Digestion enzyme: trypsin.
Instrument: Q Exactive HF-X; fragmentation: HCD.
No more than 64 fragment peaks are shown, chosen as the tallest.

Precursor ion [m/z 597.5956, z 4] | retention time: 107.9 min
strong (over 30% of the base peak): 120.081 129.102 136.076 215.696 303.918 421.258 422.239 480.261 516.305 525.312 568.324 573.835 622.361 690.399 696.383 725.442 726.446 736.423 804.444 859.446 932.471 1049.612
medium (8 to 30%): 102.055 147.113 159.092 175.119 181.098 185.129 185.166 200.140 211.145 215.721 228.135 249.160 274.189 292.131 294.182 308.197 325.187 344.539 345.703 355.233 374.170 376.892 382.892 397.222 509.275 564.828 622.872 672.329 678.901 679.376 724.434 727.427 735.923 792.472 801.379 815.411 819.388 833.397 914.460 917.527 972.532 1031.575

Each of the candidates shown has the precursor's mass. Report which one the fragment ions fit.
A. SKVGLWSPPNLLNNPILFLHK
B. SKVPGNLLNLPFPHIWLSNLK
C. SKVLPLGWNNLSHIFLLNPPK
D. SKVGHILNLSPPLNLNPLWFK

Selected: D, SKVGHILNLSPPLNLNPLWFK. Series b and y, matched ions: 1 for A, 1 for B, 2 for C and 17 for D.

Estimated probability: 0.99
Peaks accounted for:
F immonium	120.081
y1-H2O	129.102
y1	147.113
W immonium	159.092
y2	294.182
int. PPL	308.197
int. PLN	325.187
y5++	345.703
b11+++	382.892
int. PLW	397.222
int. PPLN	422.239
y3	480.261
b5	509.275
b10-H2O++	516.305
b10++	525.312
b11-H2O++	564.828
b11++	573.835
b6	622.361
b13++	678.901
y5	690.399
b14++	735.923
b14++ isotope	736.423
b15++	792.472
y6	804.444
y7	917.527
y8	1031.575
b10	1049.612
Likely interfering peptide: EKTSPFELYQFFVR/3 at m/z 597.64, with y1 175.119, y2 274.189, y3 421.258, y4 568.324, y5 696.383, b7 819.388, y6 859.446, b8 932.471, y7 972.532